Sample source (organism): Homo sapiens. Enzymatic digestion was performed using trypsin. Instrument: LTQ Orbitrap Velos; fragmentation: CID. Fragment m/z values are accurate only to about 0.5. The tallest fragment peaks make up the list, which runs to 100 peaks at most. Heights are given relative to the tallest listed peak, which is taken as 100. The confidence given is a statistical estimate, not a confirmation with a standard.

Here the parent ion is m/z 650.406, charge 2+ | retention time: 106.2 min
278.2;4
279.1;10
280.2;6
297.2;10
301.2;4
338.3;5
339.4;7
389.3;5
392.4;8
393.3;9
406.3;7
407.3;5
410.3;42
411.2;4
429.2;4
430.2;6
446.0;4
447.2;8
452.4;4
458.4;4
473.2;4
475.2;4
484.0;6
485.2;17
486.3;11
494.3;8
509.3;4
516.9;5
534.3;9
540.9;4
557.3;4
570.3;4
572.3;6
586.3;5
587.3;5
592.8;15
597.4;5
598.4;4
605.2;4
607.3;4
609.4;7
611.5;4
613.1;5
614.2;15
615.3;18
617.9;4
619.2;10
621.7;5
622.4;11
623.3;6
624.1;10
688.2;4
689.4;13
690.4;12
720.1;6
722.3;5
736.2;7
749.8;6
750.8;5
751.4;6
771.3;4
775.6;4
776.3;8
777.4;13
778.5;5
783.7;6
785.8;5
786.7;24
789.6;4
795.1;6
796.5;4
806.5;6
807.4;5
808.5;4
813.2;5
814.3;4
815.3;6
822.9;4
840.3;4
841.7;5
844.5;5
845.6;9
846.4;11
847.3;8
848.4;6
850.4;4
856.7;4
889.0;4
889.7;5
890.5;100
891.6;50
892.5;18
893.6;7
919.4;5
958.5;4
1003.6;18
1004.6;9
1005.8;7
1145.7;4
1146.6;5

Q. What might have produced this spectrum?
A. C[Carbamidomethyl]K[Label:13C(6)15N(2)]IPALDLLIK[Label:13C(6)15N(2)]
Match confidence: 99%
Competing matches: nothing close

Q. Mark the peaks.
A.
279.1: b2-H2O+
297.2: b2+
392.4: b3-H2O+
393.3: b3-NH3+
410.3: b3+
411.2: b3+ iso1
494.3: y4+
609.4: y5+
806.5: b7+
890.5: y8+
891.6: y8+ iso1
919.4: b8+
1003.6: y9+
1004.6: y9+ iso1
1145.7: b10+

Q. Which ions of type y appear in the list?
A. y4, y5, y8 and y9.

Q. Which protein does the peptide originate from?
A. DNA-dependent protein kinase catalytic subunit (PRKDC, P78527), residues 123 to 133.

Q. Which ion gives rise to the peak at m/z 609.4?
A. The peak at m/z 609.4 is the ion y5+, which here means the last 5 residues (DLLIK), charge 1+.

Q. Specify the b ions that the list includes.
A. b2, b3, b7, b8 and b10.